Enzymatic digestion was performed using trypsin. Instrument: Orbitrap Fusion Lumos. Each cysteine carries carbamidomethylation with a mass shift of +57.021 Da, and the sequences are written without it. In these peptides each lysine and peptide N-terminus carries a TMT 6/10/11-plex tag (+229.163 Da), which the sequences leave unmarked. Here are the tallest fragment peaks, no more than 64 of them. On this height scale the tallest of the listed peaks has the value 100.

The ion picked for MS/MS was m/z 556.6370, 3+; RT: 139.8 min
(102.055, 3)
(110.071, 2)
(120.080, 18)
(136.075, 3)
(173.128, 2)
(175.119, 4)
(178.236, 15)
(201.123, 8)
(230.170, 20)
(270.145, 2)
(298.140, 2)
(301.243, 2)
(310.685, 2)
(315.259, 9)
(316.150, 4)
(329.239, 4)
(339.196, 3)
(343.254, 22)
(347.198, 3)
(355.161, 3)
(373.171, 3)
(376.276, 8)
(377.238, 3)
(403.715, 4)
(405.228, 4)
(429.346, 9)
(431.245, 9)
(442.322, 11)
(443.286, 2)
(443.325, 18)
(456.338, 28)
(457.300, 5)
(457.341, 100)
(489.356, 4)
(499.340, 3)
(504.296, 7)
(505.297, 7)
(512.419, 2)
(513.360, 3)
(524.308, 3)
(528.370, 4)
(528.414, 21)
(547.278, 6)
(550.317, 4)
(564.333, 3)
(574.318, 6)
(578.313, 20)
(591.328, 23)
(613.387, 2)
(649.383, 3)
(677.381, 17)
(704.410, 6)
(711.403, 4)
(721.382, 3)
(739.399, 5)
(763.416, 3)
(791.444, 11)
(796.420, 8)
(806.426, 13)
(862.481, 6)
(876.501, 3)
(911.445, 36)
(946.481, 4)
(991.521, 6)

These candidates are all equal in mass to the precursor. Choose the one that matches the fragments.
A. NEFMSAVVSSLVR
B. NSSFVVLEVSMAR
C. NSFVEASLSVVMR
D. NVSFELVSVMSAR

C, namely NSFVEASLSVVMR.

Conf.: high, 99%
Peak annotations: y1 +R at 175.119, y3 +VM at 405.228, y4 +V at 504.296, y5 +S at 591.328, y6 +L at 704.410, y7 +S at 791.444, y8 +A at 862.481, y9 +E at 991.521, b2 +NS at 431.245, b3 +F at 578.313, b4 +V at 677.381, b5 +E at 806.426, b7-18 at 946.481, a3 at 550.317, a4 at 649.383, E immonium at 102.055, F immonium at 120.080, intact tag at 230.170